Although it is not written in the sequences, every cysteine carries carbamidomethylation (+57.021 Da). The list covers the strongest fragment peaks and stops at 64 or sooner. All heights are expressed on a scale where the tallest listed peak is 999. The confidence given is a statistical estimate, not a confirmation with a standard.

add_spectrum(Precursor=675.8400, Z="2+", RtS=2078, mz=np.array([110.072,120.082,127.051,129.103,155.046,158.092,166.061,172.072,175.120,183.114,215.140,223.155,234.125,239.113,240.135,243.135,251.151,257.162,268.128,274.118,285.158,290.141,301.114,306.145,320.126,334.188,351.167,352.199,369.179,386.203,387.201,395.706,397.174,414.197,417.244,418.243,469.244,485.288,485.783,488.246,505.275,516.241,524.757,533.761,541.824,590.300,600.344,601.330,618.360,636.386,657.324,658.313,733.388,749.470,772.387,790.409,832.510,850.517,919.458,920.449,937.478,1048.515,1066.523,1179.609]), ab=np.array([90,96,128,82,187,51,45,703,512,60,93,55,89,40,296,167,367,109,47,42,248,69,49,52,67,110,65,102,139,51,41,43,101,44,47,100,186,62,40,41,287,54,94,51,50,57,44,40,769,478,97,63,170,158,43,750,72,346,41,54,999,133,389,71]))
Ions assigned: 175.120 y1+; 418.243 y3+; 505.275 y4+; 618.360 y5+; 733.388 y6+; 790.409 y7+; 395.706 y7++; 937.478 y8+; 469.244 y8++; 1066.523 y9+; 533.761 y9++; 1179.609 y10+; 590.300 y10++; 172.072 b2+; 285.158 b3+; 414.197 b4+; 158.092 y1-NH3+; 488.246 y4-NH3+; 600.344 y5-H2O+; 601.330 y5-NH3+; 919.458 y8-H2O+; 920.449 y8-NH3+; 1048.515 y9-H2O+; 524.757 y9-H2O++; 155.046 b2-NH3+; 268.128 b3-NH3+; 397.174 b4-NH3+; 257.162 a3+; 386.203 a4+; 215.140 internal-LE-CO; 243.135 internal-LE; 320.126 internal-FGD; 120.082 immonium F
Interpretation: GNLEFGDISKDR 99%
Mods: none
Monoisotopic mass: 1349.6575 Da
Precursor mass error: +5.8 ppm
Share of listed intensity explained: 66%
Protein's organism: Homo sapiens
Order taken from the database: G1-N2, K10-D11

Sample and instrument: Species: Homo sapiens. Ion dissociation was performed by HCD.